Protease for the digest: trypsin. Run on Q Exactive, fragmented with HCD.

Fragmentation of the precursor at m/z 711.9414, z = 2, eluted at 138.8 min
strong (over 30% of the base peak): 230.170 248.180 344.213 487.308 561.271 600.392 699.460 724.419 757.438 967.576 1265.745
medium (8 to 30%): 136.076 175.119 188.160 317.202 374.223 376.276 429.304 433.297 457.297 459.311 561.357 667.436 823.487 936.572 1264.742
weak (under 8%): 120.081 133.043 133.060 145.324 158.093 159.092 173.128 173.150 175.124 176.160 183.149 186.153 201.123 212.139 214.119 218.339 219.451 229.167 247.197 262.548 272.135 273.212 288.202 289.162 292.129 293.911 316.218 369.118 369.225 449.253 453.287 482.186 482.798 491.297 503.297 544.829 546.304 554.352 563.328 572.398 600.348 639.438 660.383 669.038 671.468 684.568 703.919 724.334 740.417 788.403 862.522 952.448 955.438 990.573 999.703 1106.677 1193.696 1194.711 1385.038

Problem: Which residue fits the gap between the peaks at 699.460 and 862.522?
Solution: A residue mass of 163.063, that of tyrosine (Y), matches the observed gap of 163.062.

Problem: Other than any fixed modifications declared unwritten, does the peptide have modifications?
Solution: Yes. Present: a TMT 6/10/11-plex tag on the N-terminus and a TMT 6/10/11-plex tag on K9.

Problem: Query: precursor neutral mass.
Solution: M = (m/z − 1.00728) × 2 = 1421.868 Da.

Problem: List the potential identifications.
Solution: (+229.16)-SGLLVYQGK(+229.16)
Confidence in the match: confident

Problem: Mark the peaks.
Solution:
* 136.076 = imm Y
* 230.170 = whole tag
* 317.202 = b1
* 374.223 = b2
* 376.276 = y1
* 433.297 = y2
* 459.311 = a3
* 487.308 = b3
* 561.357 = y3
* 572.398 = a4
* 600.392 = b4
* 671.468 = a5
* 699.460 = b5
* 724.419 = y4
* 823.487 = y5
* 862.522 = b6
* 936.572 = y6
* 990.573 = b7
* 1106.677 = y8

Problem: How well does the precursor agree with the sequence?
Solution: Since the calculated m/z is 711.9397, the error works out to +2.4 ppm.

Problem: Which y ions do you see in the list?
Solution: y1, y2, y3, y4, y5, y6 and y8.

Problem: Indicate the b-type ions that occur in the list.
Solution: b1, b2, b3, b4, b5, b6 and b7.